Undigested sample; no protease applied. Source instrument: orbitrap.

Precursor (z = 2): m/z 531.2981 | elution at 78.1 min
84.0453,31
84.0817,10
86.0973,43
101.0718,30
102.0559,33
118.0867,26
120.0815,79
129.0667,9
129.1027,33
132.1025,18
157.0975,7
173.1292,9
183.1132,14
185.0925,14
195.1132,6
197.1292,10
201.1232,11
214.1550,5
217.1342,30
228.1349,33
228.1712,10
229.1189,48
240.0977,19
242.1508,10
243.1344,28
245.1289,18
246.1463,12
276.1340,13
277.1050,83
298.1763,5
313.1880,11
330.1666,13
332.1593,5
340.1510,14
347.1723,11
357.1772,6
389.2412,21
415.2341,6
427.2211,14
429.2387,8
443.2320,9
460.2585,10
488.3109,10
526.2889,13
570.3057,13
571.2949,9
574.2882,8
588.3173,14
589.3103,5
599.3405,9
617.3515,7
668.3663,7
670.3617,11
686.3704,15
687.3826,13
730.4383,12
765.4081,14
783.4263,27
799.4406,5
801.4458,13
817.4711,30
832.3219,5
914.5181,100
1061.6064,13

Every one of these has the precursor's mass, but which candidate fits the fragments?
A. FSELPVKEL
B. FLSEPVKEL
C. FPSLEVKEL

Candidate C. b and y ions matched: 6 for A, 6 for B and 11 for C.

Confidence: very high, 99%
Annotation:
84.05,imm. E-H2O
84.08,imm. K-NH3
86.10,imm. L/I
102.06,imm. E
120.08,imm. F
132.10,y1
217.13,a2
243.13,y2-H2O
245.13,b2
298.18,int. PSL
330.17,int. SLE
332.16,b3
389.24,y3
427.22,int. PSLE
429.24,int. SLEV
488.31,y4
526.29,int. PSLEV
574.29,b5
599.34,y5-H2O
617.35,y5
730.44,y6
783.43,b7-H2O
799.44,y7-H2O
801.45,b7
817.47,y7
914.52,y8